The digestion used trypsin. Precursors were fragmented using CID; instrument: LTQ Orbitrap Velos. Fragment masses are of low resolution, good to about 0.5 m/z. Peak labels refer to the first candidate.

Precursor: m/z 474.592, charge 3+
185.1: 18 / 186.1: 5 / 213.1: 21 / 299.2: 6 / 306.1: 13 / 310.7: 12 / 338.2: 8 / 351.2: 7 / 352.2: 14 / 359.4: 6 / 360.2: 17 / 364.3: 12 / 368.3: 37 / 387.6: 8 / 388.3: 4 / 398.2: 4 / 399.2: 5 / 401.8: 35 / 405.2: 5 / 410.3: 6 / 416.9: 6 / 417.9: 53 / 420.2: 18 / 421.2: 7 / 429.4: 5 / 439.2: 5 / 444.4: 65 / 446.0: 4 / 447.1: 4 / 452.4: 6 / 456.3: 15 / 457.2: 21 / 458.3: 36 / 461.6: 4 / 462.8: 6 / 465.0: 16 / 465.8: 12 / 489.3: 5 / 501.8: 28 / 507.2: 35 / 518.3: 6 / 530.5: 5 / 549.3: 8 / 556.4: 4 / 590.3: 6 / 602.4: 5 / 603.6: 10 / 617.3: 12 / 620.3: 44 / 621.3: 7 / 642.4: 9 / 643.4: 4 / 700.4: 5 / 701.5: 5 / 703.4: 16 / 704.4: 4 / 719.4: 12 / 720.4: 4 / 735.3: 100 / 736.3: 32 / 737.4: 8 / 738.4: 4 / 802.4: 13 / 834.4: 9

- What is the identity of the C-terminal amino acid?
  That is lysine (K).

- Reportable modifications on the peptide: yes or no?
  None to report.

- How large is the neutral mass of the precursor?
  1420.754 Da; that is (m/z − 1.00728) times 3.

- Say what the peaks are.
  y(4)	420.2
y(5)	507.2
y(6)	620.3
y(6)(2+)	310.7
y(7)	719.4
y(7)(2+)	360.2
y(8)(2+)	416.9
b(7)	703.4
b(7)(2+)	352.2
b(8)	802.4
b(8)(2+)	401.8
b(9)(2+)	458.3
b(10)(2+)	501.8
b(11)(2+)	530.5
y(6) M+1	621.3
b(7) M+1	704.4
y(7) M+1	720.4

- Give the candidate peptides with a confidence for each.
  1. GKGEAFLVLSGSEK (confidence 0.99)

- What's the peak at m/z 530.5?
  m/z 530.5 is b(11)(2+): the first 11 residues (GKGEAFLVLSG), charge 2+.

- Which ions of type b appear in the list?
  b7, b8, b9, b10 and b11.